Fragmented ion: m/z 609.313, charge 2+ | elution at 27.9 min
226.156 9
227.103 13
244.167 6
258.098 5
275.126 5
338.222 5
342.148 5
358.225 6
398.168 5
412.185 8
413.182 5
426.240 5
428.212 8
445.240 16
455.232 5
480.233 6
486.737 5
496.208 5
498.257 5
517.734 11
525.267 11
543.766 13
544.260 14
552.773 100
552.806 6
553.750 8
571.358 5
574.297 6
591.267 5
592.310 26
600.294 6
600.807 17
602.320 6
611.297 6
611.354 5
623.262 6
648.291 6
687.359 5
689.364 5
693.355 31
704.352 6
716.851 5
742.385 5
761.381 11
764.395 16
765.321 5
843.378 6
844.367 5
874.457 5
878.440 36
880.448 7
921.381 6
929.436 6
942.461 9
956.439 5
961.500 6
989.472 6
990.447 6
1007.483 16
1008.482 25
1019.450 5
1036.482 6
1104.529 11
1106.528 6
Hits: no peptide assigned
Precursor neutral mass: 1216.611 Da

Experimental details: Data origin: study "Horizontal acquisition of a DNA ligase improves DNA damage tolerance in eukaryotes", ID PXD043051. organism=Adineta vaga. Conditions of this sample: material: whole animal soluble protein extract. Cleaved with trypsin. Measured on timsTOF Pro.